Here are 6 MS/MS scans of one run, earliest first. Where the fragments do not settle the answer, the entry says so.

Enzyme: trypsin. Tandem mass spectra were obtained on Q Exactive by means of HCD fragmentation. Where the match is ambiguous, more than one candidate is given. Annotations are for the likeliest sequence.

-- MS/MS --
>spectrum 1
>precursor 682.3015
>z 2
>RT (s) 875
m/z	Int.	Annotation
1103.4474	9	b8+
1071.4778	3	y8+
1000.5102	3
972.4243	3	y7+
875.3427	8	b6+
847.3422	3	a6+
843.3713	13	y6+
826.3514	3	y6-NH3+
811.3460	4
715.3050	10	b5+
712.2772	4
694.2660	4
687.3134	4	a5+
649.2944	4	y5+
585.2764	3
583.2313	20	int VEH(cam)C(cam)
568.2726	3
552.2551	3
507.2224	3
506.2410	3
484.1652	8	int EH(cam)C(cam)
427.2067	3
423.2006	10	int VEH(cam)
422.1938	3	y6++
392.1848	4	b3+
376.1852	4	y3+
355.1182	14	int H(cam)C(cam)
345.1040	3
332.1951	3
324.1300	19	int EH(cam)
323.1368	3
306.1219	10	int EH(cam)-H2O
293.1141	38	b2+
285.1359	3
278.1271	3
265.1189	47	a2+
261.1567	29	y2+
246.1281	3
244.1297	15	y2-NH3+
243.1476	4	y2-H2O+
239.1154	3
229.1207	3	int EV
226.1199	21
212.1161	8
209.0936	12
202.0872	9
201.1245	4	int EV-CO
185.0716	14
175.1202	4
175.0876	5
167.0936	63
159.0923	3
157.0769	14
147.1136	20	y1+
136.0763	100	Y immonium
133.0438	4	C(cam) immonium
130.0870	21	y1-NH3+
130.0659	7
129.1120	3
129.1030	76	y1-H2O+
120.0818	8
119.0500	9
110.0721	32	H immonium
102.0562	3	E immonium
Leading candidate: YEVEH(cam)C(cam)LDNK (confidence 75%)

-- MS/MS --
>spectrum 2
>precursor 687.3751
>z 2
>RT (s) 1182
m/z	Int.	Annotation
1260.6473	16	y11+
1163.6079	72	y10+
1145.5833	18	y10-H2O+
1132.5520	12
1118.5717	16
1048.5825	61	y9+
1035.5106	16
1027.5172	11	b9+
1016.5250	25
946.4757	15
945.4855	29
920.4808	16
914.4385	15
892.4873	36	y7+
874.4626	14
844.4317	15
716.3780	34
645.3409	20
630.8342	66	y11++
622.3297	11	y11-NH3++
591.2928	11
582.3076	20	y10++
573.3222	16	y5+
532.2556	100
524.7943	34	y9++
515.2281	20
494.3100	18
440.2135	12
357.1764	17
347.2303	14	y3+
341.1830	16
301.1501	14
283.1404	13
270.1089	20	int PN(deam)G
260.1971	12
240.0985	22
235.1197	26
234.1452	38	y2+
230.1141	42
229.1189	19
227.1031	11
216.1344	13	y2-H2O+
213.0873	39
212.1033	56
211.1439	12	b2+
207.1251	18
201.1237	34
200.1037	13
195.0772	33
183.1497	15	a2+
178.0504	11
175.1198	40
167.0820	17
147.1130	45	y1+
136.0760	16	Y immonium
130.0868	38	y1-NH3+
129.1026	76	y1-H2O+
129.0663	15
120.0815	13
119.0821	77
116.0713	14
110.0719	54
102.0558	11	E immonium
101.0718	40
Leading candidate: IPN(deam)GVYRPELSK (confidence 99%)
Monoisotopic mass: 1372.7351 Da; Bond coverage: 8 of 11

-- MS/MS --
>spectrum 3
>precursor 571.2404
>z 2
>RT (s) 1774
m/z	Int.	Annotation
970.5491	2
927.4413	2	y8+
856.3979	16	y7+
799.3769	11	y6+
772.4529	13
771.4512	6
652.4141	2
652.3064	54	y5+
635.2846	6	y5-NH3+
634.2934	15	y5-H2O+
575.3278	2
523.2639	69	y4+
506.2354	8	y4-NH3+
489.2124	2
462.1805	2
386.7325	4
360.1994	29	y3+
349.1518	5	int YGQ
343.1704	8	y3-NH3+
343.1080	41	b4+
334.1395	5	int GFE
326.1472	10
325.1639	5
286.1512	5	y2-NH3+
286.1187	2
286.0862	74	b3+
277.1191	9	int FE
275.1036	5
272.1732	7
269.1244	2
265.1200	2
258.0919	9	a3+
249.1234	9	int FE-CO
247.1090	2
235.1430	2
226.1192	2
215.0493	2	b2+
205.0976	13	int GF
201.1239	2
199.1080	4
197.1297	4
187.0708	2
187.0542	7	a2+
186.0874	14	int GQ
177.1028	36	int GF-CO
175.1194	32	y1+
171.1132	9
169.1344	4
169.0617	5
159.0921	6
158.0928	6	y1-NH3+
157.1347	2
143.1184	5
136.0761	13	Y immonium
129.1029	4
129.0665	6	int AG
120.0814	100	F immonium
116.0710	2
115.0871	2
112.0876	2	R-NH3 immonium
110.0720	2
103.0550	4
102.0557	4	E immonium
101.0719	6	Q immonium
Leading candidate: C(pyrocam)AAGFEYGQR (confidence 75%)

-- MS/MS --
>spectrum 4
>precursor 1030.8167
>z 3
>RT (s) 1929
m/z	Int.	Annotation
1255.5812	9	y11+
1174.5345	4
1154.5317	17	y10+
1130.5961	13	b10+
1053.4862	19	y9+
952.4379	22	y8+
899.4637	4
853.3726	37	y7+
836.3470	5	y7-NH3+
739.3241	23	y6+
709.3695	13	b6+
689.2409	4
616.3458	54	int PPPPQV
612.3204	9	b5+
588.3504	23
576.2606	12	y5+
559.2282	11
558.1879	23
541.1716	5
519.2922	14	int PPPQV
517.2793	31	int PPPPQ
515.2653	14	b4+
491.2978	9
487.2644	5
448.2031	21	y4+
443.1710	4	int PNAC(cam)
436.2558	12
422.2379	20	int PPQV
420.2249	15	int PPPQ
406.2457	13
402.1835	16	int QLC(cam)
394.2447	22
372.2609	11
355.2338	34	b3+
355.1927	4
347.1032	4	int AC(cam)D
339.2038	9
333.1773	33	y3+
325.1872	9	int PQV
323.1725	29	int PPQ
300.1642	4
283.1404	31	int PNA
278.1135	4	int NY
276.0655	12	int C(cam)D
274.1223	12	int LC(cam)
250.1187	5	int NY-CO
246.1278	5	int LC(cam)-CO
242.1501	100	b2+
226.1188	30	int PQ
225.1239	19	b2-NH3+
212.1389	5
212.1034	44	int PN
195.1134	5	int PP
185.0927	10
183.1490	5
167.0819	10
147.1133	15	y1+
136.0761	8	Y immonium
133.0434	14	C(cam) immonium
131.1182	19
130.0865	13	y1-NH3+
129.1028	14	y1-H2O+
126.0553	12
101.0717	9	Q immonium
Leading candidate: IQLC(cam)PPPPQVPNAC(cam)DM(ox)TTTVNYQDGEK picked at isotope +1 (confidence 75%) / IQLC(cam)PPPPQVP(ox)NAC(cam)DMTTTVNYQDGEK picked at isotope +1 (confidence 10%)

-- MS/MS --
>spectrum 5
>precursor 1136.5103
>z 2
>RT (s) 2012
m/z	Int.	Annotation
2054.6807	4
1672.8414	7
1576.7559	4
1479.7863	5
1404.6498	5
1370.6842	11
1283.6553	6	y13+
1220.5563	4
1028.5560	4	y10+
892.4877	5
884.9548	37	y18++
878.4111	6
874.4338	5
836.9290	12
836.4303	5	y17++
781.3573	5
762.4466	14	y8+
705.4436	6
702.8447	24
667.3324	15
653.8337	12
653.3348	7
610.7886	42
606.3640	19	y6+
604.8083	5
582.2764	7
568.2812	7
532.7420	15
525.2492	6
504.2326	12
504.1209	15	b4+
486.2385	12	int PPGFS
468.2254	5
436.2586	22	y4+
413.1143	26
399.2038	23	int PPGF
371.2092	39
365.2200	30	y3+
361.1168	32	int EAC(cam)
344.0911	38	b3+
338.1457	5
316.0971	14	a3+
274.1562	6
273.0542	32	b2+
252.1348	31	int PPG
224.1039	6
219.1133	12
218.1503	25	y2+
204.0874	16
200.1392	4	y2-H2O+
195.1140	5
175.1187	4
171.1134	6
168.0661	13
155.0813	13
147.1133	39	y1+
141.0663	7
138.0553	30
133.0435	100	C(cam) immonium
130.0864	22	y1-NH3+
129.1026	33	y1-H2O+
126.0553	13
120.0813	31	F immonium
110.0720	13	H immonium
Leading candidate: C(pyrocam)EAC(cam)PPGFSGPTHEGVGLAFAK (confidence 75%)

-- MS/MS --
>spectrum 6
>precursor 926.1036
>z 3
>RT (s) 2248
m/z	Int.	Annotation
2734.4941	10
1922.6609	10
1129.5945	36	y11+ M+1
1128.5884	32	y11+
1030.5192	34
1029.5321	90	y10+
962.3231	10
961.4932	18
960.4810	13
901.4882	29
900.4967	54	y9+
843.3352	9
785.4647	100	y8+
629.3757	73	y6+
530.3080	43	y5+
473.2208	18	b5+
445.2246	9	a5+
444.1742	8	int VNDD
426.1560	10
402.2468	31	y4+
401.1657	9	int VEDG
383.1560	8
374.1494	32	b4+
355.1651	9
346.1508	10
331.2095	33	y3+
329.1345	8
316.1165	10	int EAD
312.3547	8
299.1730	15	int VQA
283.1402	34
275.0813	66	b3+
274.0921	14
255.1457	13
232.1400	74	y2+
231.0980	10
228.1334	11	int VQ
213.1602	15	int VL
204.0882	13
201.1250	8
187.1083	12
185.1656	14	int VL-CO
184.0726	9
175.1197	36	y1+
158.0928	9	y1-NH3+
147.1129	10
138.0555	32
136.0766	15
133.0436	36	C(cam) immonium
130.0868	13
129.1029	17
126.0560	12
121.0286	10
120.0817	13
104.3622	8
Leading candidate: GGC(cam)VVNDDSSQEADVLVEDGVVQAVGR picked at isotope +2 (confidence 98%)
Monoisotopic mass: 2773.2825 Da; Bond coverage: 13 of 26